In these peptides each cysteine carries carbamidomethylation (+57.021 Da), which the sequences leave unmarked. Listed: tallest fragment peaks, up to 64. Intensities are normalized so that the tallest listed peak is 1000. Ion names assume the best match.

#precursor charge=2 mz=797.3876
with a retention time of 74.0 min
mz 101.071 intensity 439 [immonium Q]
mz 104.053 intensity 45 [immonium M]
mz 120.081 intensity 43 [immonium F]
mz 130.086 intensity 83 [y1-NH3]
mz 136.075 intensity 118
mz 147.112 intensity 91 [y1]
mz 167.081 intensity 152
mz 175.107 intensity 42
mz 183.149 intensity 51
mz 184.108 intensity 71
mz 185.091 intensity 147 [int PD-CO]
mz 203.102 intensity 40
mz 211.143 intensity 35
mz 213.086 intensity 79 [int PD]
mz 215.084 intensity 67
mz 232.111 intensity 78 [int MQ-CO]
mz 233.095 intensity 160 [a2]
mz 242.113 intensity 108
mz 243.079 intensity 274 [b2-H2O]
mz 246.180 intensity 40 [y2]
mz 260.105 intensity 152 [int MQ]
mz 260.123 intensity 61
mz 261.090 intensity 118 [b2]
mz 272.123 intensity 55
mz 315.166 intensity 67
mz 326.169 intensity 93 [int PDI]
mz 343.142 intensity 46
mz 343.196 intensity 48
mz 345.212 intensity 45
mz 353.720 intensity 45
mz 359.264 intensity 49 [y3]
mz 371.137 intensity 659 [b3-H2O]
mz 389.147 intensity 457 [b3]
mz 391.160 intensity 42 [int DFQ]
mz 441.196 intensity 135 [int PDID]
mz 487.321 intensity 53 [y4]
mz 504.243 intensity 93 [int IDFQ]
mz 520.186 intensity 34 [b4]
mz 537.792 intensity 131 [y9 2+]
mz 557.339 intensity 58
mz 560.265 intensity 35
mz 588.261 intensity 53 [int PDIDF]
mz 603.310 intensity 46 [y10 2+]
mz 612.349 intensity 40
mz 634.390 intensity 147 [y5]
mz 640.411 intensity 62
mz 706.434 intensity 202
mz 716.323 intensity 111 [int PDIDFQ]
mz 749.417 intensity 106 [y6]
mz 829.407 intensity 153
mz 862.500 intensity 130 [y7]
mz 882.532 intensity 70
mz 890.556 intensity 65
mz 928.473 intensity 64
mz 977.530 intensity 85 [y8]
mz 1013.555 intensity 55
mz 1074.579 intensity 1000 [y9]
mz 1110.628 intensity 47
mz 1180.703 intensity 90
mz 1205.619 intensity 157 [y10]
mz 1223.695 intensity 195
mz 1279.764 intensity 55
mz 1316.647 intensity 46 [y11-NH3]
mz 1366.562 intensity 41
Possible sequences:
- EMQMPDIDFQLVK (0.99)
Error: +1.8 ppm
Explained intensity: 70%
Bond coverage: 11 of 12

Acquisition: The specimen is from Actinia fragacea. Recorded for this sample: material: nematocysts; extract: SDT buffer protein extract, trypsin digest. Protein digestion was performed with trypsin. Run on Q Exactive HF.